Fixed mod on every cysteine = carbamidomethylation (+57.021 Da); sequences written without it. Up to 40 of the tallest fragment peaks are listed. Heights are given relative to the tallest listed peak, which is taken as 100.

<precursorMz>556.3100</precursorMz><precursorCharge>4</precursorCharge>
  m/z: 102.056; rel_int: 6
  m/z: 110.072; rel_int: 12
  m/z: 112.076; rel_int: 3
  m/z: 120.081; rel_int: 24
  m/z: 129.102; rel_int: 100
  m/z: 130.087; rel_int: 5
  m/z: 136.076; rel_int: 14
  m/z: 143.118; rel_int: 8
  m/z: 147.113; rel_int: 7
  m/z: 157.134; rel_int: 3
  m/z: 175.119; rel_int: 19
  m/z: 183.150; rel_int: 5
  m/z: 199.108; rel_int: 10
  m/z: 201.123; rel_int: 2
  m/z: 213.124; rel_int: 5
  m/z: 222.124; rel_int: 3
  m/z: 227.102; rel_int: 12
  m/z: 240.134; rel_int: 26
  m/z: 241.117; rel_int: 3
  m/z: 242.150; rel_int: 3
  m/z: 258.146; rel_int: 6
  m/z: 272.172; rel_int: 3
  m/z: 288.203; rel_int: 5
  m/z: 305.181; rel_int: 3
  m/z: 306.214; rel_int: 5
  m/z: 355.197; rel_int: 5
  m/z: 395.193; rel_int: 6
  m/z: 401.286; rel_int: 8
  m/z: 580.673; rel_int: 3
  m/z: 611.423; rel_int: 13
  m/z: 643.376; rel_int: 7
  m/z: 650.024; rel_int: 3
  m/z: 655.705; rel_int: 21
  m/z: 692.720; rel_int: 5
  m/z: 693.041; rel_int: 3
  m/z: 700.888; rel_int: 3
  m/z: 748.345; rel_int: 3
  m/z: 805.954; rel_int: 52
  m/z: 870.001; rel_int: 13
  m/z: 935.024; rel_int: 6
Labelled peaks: 175.119 y1 +R, 288.203 y2 +L, 401.286 y3 +L, 611.423 y5 +PL, 306.214 y5^2, 643.376 y10^2, 700.888 y11^2 +D, 805.954 y13^2 +PI, 870.001 y14^2 +K, 655.705 y16^3 +PE, 258.146 b2 +KE, 355.197 b3 +P, 240.134 b2-H2O, 241.117 b2-NH3, 199.108 int EP-CO, 227.102 int EP, 102.056 immonium E
Sequence: KEPEKPIDREKTCPLLLR (confidence 90%)
Error: -6.5 ppm
Neutral mass: 2221.211 Da
Order not fixed by the main ion series: K1-E2, P6-I7, R9-C13, P14-L15

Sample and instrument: The sample originates from Homo sapiens. Sample conditions: material: peripheral blood mononuclear cells; treatment: inflammatory stimulation plus dexamethasone; extract: nuclear proteins; method: Q Exactive LC-MS/MS. Protease: trypsin. Fragmentation by HCD.